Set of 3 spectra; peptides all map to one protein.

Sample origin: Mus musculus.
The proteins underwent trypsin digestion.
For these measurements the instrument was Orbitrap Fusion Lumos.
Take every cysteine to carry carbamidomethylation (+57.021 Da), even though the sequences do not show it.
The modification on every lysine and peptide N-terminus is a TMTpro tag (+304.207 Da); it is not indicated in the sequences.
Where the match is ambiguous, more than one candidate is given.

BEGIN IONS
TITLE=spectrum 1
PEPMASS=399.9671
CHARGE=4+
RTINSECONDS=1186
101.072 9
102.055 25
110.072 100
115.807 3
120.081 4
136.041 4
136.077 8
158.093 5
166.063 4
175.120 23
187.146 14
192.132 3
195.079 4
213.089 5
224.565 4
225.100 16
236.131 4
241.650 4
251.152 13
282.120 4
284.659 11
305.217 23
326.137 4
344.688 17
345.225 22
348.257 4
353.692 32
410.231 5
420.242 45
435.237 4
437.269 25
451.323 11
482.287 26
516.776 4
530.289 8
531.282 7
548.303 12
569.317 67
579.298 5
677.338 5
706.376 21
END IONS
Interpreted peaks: y1 +R (175.120), y3 +GI (345.225), y4 +H (482.287), y4^2+ (241.650), y5 +S (569.317), y6 +H (706.376), y6^2+ (353.692), y6^3+ (236.131), y7^2+ +L (410.231), b1 +D (420.242), b2 +Q (548.303), b3 +E (677.338), y1-NH3 (158.093), y6-H2O^2+ (344.688), b2-H2O (530.289), b2-NH3 (531.282), internal-HS (225.100), internal-LH (251.152), internal-SHG (282.120), immonium Q (101.072), immonium E (102.055), immonium H (110.072), tag ion (305.217)
Possible sequences:
* DQETLHSHGIR (0.99)

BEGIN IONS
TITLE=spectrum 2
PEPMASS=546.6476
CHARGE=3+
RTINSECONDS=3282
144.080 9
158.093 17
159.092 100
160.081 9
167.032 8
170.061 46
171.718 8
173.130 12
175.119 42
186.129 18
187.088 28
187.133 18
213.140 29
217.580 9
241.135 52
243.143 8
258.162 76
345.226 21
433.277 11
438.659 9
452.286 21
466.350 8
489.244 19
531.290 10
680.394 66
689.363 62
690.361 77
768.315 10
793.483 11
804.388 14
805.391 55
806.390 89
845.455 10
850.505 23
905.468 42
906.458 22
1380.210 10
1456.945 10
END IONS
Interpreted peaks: y1 +R (175.119), y4 +AEN (489.244), y6 +SI (689.363), y8 +GV (845.455), b1 +F (452.286), b3 +LD (680.394), b4 +L (793.483), b5 +G (850.505), y1-NH3 (158.093)
Possible sequences:
* FLDLGVSIAENR (0.99)

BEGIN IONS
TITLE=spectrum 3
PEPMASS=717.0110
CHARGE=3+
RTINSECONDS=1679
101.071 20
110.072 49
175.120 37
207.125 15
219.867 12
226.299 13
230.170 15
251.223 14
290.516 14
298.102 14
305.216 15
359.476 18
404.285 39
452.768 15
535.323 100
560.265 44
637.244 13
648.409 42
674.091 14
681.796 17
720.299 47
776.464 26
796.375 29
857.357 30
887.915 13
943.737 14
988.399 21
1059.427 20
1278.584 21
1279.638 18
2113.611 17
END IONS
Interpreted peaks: y1 +R (175.120), y4 +PQC (560.265), y5 +C (720.299), y6 +H (857.357), y7 +M (988.399), y8 +A (1059.427), b1 +V (404.285), b2 +M (535.323), b3 +L (648.409), b4 +Q (776.464), immonium Q (101.071), immonium H (110.072), tag ion (305.216)
Possible sequences:
* VMLQQGEAMHCPQCR (0.99)

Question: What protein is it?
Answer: RanBP-type and C3HC4-type zinc finger-containing protein 1 (Rbck1, Q9WUB0).

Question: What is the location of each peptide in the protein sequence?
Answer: DQETLHSHGIR (110-120), FLDLGVSIAENR (351-362), VMLQQGEAMHCPQCR (435-449).

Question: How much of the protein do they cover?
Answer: The covered part amounts to 38 of 508 residues (7%).